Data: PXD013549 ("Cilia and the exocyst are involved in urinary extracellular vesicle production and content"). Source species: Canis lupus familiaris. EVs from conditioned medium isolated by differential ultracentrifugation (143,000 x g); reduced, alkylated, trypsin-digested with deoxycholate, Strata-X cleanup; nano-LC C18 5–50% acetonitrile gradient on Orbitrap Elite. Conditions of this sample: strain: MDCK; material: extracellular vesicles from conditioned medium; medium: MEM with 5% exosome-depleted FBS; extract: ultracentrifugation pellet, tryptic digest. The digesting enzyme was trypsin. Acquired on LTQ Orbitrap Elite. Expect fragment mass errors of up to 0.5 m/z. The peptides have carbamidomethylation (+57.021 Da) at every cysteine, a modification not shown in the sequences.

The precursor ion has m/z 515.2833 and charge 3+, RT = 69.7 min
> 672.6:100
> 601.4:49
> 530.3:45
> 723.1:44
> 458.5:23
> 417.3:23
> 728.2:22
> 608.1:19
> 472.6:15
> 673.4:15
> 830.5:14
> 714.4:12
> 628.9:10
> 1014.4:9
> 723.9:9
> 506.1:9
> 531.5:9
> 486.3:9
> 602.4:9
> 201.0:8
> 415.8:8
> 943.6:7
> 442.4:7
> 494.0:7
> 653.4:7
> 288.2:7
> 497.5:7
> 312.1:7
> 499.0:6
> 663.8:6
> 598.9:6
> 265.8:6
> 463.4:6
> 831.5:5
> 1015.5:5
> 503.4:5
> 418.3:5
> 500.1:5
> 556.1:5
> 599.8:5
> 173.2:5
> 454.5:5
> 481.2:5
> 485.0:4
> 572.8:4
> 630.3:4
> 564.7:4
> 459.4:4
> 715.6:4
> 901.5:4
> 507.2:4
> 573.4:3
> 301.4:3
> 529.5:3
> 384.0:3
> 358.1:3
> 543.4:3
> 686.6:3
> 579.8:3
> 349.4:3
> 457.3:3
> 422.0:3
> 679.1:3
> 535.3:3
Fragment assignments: y2 +LR (288.2), y3 +E (417.3), y4 +I (530.3), y5 +A (601.4), y6 +L (714.4), y8++ +KE (486.3), y9++ +N (543.4), y10++ +E (608.1), y11++ +E (672.6), y12++ +T (723.1), b2 +VT (201.0), b5 +EEN (573.4), b7 +KE (830.5), b7++ (415.8), b8 +L (943.6), b8++ (472.6), b9 +A (1014.4), b11++ +IE (628.9), a2 (173.2), y3 M+1 (418.3), y4 M+1 (531.5), y5 M+1 (602.4), y6 M+1 (715.6), b7 M+1 (831.5), b9 M+1 (1015.5)
ID: VTEENKELAIELR [firm]
Mods: none; Calculated mass: 1542.8253 Da; Error: +1.8 ppm; Matched intensity: 65%; Bonds covered: 10 of 12; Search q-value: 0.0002; Measured neutral mass: 1542.828 Da